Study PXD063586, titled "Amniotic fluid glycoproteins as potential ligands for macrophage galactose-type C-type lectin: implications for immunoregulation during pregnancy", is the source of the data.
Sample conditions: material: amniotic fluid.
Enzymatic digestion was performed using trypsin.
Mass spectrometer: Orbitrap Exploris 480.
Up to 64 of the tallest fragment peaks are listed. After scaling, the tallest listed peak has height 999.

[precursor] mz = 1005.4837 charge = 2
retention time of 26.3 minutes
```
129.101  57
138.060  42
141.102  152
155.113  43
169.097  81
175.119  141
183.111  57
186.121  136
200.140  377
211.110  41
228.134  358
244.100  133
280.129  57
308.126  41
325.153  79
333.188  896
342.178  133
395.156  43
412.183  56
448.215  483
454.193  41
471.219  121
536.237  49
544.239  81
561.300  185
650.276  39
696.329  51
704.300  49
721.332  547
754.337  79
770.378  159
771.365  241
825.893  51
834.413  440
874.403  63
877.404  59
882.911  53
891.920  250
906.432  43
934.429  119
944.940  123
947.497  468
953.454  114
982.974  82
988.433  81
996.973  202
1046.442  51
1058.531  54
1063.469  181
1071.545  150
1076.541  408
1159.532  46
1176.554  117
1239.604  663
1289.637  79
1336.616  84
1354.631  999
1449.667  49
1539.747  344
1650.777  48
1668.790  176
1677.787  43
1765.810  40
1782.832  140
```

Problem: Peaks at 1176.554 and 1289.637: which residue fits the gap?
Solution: The gap comes to 113.083. The residue that fits is leucine or isoleucine (L/I), residue mass 113.084.

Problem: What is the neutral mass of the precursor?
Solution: In daltons, 2008.953, from (m/z − 1.00728) × 2.

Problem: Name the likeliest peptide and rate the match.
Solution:
1. NLNEK(+57.02)DYELLC(+57.02)LDGTR: 0.90

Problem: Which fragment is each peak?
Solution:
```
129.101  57 n/a
138.060  42 n/a
141.102  152 n/a
155.113  43 n/a
169.097  81 n/a
175.119  141 y1
183.111  57 n/a
186.121  136 n/a
200.140  377 a2
211.110  41 b2-17
228.134  358 b2
244.100  133 n/a
280.129  57 n/a
308.126  41 n/a
325.153  79 b3-17
333.188  896 y3
342.178  133 b3
395.156  43 n/a
412.183  56 n/a
448.215  483 y4
454.193  41 b4-17
471.219  121 b4
536.237  49 n/a
544.239  81 int NEK(+57.02)D
561.300  185 y5
650.276  39 n/a
696.329  51 n/a
704.300  49 y6-17
721.332  547 y6
754.337  79 b6-17
770.378  159 y12(2+)
771.365  241 b6
825.893  51 y13-18(2+)
834.413  440 y7
874.403  63 n/a
877.404  59 n/a
882.911  53 y14-18(2+)
891.920  250 y14(2+)
906.432  43 a7
934.429  119 b7
944.940  123 n/a
947.497  468 y8
953.454  114 n/a
982.974  82 n/a
988.433  81 n/a
996.973  202 prec-17(2+)
1046.442  51 b8-17
1058.531  54 y9-18
1063.469  181 b8
1071.545  150 n/a
1076.541  408 y9
1159.532  46 b9-17
1176.554  117 b9
1239.604  663 y10
1289.637  79 b10
1336.616  84 y11-18
1354.631  999 y11
1449.667  49 b11
1539.747  344 y12
1650.777  48 y13-18
1668.790  176 y13
1677.787  43 b13
1765.810  40 y14-17
1782.832  140 y14
```